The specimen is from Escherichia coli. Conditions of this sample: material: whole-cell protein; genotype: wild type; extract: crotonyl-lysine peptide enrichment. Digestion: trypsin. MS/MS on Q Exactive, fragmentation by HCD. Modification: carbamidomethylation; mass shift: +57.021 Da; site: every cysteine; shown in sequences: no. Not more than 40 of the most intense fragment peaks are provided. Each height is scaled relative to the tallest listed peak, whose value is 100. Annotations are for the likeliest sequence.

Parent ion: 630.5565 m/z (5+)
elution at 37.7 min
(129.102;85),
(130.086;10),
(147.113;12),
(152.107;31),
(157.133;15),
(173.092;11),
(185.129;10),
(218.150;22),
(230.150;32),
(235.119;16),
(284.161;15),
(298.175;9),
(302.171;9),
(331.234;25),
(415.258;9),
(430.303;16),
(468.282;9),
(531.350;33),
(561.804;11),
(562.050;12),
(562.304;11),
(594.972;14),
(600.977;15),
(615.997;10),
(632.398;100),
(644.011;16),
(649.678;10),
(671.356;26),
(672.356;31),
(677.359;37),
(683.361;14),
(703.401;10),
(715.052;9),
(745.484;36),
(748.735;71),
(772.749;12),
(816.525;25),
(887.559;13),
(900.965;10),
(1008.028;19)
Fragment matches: {"y(1)": 147.113, "y(2)": 218.150, "y(3)": 331.234, "y(4)": 430.303, "y(5)": 531.350, "y(6)": 632.398, "y(7)": 745.484, "y(8)": 816.525, "y(9)": 887.559, "b(2)": 230.150, "b(17) 3+": 615.997, "b(18) 3+": 649.678, "b(19) 3+": 683.361, "y(1)-H2O": 129.102, "y(1)-NH3": 130.086, "internal AI-CO": 157.133, "internal TA": 173.092, "internal AI": 185.129, "internal PH": 235.119, "internal TTV-H2O": 284.161, "internal K(+68.03)T": 298.175, "internal TTV": 302.171, "internal ITTV": 415.258}
First choice: TKPHVNVGTIGHVDHGK(+68.03)TTLTAAITTVLAK
Chance of being right: 60%
Could also be: TK(+68.03)PHVNVGTIGHVDHGKTTLTAAITTVLAK - 25%
The peaks do not settle the modification site.
Source protein: Elongation factor Tu (tufA, P0A6N3) | Residues: 9-38 | Taxon: Escherichia coli | Neutral mass: 3147.746 Da